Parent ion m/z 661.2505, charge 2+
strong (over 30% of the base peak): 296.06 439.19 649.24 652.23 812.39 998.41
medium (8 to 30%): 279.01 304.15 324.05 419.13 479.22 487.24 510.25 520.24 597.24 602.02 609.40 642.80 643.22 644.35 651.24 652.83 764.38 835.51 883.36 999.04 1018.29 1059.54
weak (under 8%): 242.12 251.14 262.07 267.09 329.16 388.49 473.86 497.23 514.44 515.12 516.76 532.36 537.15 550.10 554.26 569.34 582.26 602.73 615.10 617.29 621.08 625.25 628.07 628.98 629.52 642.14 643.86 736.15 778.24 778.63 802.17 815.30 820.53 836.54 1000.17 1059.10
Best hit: C(cam)YDAYETDER (99%)
Modifications: carbamidomethylation on C1
Calculated mass: 1320.4928 Da
Matched intensity: 60%
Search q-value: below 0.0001
Taxon: Prymnesium parvum
Neutral mass: 1320.486 Da
Order taken from the database: C1-Y2, E9-R10
Fragment assignments: a2 296.06 | y2 304.15 | b2 324.05 | y3 419.13 | b3 439.19 | b4 510.25 | y4 520.24 | y5 649.24 | prec-H2O++ 652.23 | b6 802.17 | y6 812.39 | y7 883.36 | y8 998.41 | b8 1018.29

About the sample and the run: Species sampled: Prymnesium parvum. Conditions of this sample: strain: 12B1; material: lyophilized cell pellet; extract: tryptic peptides (urea/SDS lysate). Protease: trypsin. MS2 spectra: CID, acquired on Orbitrap Fusion. Fragments were measured at unit resolution, so match them within 0.5 m/z.